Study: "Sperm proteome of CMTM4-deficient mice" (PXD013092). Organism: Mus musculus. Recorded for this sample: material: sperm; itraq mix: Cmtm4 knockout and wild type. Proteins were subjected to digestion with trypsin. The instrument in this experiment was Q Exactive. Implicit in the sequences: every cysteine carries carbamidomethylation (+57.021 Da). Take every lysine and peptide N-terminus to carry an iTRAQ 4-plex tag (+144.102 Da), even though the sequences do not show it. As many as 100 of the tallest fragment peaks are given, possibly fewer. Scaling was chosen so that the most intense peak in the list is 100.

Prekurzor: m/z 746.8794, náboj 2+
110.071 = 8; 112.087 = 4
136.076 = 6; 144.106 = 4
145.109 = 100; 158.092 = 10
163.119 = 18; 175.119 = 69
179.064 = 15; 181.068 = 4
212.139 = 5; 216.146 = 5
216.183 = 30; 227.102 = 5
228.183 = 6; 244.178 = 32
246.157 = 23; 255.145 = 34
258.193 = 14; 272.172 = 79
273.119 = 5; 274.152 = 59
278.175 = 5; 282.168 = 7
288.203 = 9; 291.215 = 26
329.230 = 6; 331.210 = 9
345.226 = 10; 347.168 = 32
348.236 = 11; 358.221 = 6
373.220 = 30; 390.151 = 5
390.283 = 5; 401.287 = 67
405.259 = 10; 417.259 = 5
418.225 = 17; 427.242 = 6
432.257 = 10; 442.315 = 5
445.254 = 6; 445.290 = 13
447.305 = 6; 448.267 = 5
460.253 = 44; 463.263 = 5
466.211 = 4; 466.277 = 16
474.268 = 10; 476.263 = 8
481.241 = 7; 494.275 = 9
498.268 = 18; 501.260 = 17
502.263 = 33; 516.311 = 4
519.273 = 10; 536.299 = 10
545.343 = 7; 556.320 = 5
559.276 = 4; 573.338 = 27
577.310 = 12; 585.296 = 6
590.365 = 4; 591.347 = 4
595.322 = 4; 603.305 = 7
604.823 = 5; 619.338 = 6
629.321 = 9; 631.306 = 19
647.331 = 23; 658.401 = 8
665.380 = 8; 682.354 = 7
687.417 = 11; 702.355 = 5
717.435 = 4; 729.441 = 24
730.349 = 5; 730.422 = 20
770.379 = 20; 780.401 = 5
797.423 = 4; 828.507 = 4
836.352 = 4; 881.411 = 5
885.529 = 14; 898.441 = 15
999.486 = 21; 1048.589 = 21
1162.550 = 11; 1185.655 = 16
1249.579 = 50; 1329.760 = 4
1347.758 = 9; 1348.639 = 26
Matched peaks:
175.119	y1
272.172	y2
498.268	y4
585.296	y5
770.379	y7
898.441	y8
999.486	y9
1162.550	y10
1249.579	y11
244.178	b1
331.210	b2
494.275	b3
595.322	b4
780.401	b6
158.092	y1-NH3
255.145	y2-NH3
481.241	y4-NH3
881.411	y8-NH3
476.263	b3-H2O
577.310	b4-H2O
216.183	a1
466.277	a3
273.119	int GQS
112.087	imm R-NH3
136.076	imm Y
145.109	whole tag
Shortlist:
  VSYTQGQSPEPR: confident
PTMs: only the fixed ones | Chemical formula: C61[13C]3H101N18[15N]O22 | Monoisotopic mass: 1491.7440 Da | Error: +0.2 ppm | Bond coverage: 10 of 11 | Observed mass: 1491.744 Da